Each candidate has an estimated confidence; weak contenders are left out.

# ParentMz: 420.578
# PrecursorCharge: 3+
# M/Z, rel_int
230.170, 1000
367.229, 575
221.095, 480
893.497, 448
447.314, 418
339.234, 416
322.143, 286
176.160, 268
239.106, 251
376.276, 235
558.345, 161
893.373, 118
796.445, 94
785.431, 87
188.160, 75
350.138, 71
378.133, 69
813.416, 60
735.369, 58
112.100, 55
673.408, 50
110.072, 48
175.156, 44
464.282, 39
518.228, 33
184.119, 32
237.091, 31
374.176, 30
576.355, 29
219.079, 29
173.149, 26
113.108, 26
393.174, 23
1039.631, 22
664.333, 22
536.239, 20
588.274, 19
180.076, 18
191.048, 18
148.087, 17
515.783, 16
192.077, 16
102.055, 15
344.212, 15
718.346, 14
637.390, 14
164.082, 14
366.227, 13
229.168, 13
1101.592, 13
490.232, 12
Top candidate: [TMT6plex]-HAM[Oxidation]EVAK[TMT6plex] (medium); alternatively [TMT6plex]-HAM[Oxidation]VEAK[TMT6plex] (very low)
Two adjacent residues could be the other way round.
Peaks accounted for for the leading candidate: imm E at 102.055 | imm H at 110.072 | b1^2+ at 184.119 | tag ion at 230.170 | a1 at 339.234 | b1 at 367.229 | y1 at 376.276 | y2 at 447.314 | b5 at 813.416 | y6 at 893.497

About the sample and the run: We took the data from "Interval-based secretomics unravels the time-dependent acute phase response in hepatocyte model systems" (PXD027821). Origin (species): Homo sapiens. Experimental condition: material: secretome (cell culture supernatant). Protein cleavage by trypsin. The instrument was Q Exactive.